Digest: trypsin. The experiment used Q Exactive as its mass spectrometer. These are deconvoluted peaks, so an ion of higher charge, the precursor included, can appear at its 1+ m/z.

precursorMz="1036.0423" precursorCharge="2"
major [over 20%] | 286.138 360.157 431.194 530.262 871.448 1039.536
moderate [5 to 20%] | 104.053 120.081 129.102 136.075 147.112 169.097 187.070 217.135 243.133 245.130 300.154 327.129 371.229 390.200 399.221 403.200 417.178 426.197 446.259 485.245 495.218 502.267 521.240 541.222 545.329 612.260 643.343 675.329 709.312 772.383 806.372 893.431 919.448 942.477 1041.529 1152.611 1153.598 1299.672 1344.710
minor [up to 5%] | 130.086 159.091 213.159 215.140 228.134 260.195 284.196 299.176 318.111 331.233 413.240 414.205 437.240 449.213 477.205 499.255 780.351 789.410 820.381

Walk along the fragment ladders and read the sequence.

Precursor at m/z 1036.0423 and 2+, hence neutral mass 2070.070 Da.

The y-ion series, read from the C-terminus, with a start of 19.018 (water plus a proton):
y1 147.112: +128.094 = K
y2 260.195: +113.083 = L/I
y3 331.233: +71.038 = A
y4 446.259: +115.026 = D
y5 545.329: +99.070 = V
y 871.448: +326.119 = possibly Y + Y
y 942.477: +71.029 = A
y 1039.536: +97.059 = P
y 1152.611: +113.075 = L/I
y 1299.672: +147.061 = F
What is left from the last y ion to MH+: 771.41 = a gap, not read here

For the b series, read from the N-terminus and start from a proton (1.007):
b2 245.130: +244.123 = a gap (could be F + P, or L/I + M, in either order)
b3 360.157: +115.027 = D
b4 431.194: +71.037 = A
b5 530.262: +99.068 = V
b6 643.343: +113.081 = L/I
b7 772.383: +129.040 = E
b8 919.448: +147.065 = F

Result: (244.123 Da)DAVLEFLPA(326.119 Da)VDALK, incomplete where a mass is shown. I and L are not distinguished.

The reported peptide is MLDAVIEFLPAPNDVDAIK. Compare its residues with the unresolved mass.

244.123 = ML (calculated 244.125)
326.119 = PND (calculated 326.123)
Whole peptide: calculated 2070.071 Da, measured 2070.070.

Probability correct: 99%
Assigned peaks:
  1039.54 y10
  871.45 y8
  286.14 internal-DAV
  360.16 b3
  431.19 b4
  530.26 b5
  327.13 internal-PND
  217.14 a2
  399.22 internal-LDAV
  390.20 internal-IEF
  245.13 b2
  300.15 internal-LDA
  541.22 internal-PNDVD
  104.05 immonium M
  120.08 immonium F
  147.11 y1
  243.13 internal-IE
  502.27 a5
  1299.67 y12
  129.10 y1-H2O
  187.07 internal-DA
  643.34 b6
  942.48 y9
  446.26 y4
  1152.61 y11
  545.33 y5
  169.10 internal-PA
  426.20 internal-PNDV
  495.22 internal-PAPND
  612.26 internal-PNDVDA
  772.38 b7
  403.20 a4
  919.45 b8
  284.20 internal-AVI
  213.16 internal-VI
  130.09 y1-NH3
  215.14 internal-IE-CO
  413.24 internal-AVIE
  331.23 y3
  260.20 y2